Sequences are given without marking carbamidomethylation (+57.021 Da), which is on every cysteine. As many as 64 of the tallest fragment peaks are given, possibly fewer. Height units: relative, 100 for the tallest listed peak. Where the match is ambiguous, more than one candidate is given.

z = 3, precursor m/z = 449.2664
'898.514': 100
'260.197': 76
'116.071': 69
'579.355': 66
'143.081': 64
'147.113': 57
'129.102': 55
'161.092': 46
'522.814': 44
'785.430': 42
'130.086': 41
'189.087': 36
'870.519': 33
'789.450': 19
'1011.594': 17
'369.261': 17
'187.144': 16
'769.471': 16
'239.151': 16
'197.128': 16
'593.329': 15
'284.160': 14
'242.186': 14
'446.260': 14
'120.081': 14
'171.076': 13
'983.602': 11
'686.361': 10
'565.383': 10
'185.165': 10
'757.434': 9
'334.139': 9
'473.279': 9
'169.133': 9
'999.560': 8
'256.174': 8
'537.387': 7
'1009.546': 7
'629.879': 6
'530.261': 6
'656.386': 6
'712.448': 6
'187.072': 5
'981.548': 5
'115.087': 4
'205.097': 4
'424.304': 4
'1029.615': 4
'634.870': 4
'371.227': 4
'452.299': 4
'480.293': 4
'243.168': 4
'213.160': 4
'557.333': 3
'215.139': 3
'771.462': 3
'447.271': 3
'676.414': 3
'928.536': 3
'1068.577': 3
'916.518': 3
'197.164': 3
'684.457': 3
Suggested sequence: STLVRPVFGELK - confident, 99%
Modifications: none
Chemical formula: C62H104N16O17
Error: +0.6 ppm
Share of listed intensity explained: 57%
Cleavages seen: 9 of 11
Source protein: Serine/threonine-protein kinase 25 (STK25, O00506)
Position in protein: 359-370
Organism: Homo sapiens
Neutral mass: 1344.777 Da
Peak annotations: immonium F at 120.081, y1-H2O at 129.102, y1-NH3 at 130.086, y1 at 147.113, a2 at 161.092, PV-CO internal at 169.133, b2-H2O at 171.076, LV-CO internal at 185.165, GE internal at 187.072, TL-CO internal at 187.144, b2 at 189.087, PV internal at 197.128, FG internal at 205.097, LV internal at 213.160, TL internal at 215.139, y2-H2O at 242.186, y2-NH3 at 243.168, y2 at 260.197, b3-H2O at 284.160, FGE internal at 334.139, LVR internal at 369.261, y3-H2O at 371.227, y4 at 446.260, VRPV internal at 452.299, y8++ at 473.279, y9++ at 522.814, PVFGE internal at 530.261, y10++ at 579.355, y5 at 593.329, y11++ at 629.879, y7 at 789.450, b10-H2O at 1068.577

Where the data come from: The sample was prepared from Homo sapiens. For these spectra the fragmentation method was HCD.